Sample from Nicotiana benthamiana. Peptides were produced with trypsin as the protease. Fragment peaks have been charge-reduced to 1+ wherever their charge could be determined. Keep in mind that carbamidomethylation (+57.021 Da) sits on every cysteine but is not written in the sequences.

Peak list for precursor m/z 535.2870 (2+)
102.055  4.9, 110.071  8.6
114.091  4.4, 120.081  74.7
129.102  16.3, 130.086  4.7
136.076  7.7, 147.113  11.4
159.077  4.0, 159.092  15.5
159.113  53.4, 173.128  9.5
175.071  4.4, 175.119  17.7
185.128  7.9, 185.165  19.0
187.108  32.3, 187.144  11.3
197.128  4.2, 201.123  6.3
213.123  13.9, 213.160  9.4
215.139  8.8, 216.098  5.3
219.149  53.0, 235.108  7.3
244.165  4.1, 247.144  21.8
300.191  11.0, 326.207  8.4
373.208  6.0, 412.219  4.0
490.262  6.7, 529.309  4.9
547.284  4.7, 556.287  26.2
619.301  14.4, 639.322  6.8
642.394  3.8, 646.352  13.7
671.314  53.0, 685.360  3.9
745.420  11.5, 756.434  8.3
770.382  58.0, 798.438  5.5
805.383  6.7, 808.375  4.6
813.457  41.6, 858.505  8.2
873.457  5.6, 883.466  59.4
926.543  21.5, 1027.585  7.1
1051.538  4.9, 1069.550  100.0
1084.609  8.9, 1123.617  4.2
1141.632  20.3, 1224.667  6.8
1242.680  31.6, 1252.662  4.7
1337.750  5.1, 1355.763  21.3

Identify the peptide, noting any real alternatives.
1. SVIVDAFYR (confidence 99%)

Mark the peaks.
immonium F 120.081, y7 883.466, y6 770.382, a2 159.113, y5 671.314, b2 187.108, y4 556.287, y1 175.119, b3 300.191, immonium Y 136.076